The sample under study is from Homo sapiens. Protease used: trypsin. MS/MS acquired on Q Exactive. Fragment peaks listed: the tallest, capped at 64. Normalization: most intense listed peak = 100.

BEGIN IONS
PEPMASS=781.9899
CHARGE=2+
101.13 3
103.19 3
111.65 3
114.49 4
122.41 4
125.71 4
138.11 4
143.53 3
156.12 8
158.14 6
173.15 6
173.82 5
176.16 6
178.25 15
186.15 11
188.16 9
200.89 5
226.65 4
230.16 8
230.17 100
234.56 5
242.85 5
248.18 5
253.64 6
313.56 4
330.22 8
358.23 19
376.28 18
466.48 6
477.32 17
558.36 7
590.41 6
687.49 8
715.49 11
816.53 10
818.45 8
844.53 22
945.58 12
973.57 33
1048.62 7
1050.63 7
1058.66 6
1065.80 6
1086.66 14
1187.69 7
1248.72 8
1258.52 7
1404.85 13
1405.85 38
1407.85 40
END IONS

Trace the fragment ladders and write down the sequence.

Precursor at m/z 781.9899 and 2+, hence neutral mass 1561.965 Da.

Take water plus a proton (19.018) as the start and read the y series from the C-terminus:
y1 376.28: +357.26 = K(+229.16)
y2 477.32: +101.04 = T
y3 590.41: +113.09 = L/I
Remainder from the last y ion to MH+: 972.56 = a stretch of undetermined residues

b-ion ladder, read starting at the N-terminus, from a single proton (1.007):
b1 358.23: +357.22 = Q with the terminal +229.16
b2 715.49: +357.26 = K(+229.16)
b3 844.53: +129.04 = E
b4 973.57: +129.04 = E
b5 1086.66: +113.09 = L/I
b6 1187.69: +101.03 = T
Gap between the last b ion and the whole peptide (MH+, less water): 357.27 = K(+229.16)

Peptide matched to the spectrum: (+229.16)-QK(+229.16)EEITK(+229.16), computed mass 1561.965 Da. The mass differences alone cannot distinguish L from I.

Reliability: fairly confident
Peaks accounted for: intact tag 230.17, b(4) 973.57, b(3) 844.53, b(1) 358.23, y(1) 376.28, y(2) 477.32, b(5) 1086.66, a(4) 945.58, b(2) 715.49, a(3) 816.53, a(2) 687.49, b(6) 1187.69, a(5) 1058.66, y(3) 590.41